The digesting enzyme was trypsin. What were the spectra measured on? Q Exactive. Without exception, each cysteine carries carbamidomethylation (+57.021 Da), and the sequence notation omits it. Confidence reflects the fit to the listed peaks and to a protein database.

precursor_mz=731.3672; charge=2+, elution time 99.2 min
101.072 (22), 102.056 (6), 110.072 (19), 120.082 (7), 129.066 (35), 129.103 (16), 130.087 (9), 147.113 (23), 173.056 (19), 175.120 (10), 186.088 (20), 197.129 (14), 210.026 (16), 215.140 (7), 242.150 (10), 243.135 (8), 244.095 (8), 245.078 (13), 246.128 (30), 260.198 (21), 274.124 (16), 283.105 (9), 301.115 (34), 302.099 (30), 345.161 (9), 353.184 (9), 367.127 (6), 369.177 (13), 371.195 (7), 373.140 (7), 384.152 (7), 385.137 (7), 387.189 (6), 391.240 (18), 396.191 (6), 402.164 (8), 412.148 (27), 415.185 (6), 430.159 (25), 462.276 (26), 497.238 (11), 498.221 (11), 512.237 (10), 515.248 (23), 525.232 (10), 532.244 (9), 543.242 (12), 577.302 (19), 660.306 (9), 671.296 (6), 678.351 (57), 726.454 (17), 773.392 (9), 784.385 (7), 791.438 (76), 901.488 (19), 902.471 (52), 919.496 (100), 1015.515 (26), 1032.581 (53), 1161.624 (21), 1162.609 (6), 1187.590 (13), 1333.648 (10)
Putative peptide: GAGDEIQLTDAMLK (0.99)
Mods: none; Molecular formula: C61H104N16O23S; Backbone bonds with an ion: 12 of 13; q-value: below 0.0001; Neutral mass: 1460.720 Da; Residues the ladder does not order: G1-A2
Identified fragments: 101.072 a2, 102.056 Imm-E, 129.066 b2, 129.103 y1-18, 130.087 y1-17, 147.113 y1, 173.056 internal GD, 186.088 b3, 197.129 internal LT-18, 215.140 internal LT, 242.150 internal IQ, 243.135 internal EI, 244.095 internal AGD, 245.078 internal DE, 260.198 y2, 283.105 b4-18, 301.115 b4, 302.099 internal GDE, 353.184 internal EIQ-18, 371.195 internal EIQ, 373.140 internal AGDE, 391.240 y3, 402.164 a5, 412.148 b5-18, 415.185 internal GDEI, 430.159 b5, 462.276 y4, 515.248 a6, 525.232 b6-18, 543.242 b6, 577.302 y5, 671.296 b7, 678.351 y6, 784.385 b8, 791.438 y7, 901.488 y8-18, 902.471 y8-17, 919.496 y8, 1032.581 y9, 1161.624 y10